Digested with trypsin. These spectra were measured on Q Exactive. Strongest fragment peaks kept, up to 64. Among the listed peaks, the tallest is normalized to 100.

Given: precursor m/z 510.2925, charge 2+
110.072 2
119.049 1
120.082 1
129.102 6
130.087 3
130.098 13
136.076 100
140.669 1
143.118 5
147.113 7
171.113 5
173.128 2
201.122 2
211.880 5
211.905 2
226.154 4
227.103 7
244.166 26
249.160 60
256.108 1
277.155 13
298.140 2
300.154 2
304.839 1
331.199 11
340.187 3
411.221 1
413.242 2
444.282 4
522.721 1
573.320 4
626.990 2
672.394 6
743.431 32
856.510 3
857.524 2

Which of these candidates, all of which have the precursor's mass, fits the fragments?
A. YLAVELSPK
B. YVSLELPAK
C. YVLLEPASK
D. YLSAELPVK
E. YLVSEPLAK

YLAVELSPK, labeled A.

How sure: 99%
Fragment matches:
129.102,y1-H2O
130.087,y1-NH3
136.076,imm. Y
143.118,int. AV-CO
147.113,y1
171.113,int. AV
173.128,int. LS-CO
201.122,int. LS
226.154,y2-H2O
244.166,y2
249.160,a2
277.155,b2
300.154,int. AVE
331.199,y3
413.242,int. LAVE
444.282,y4
573.320,y5
672.394,y6
743.431,y7
856.510,y8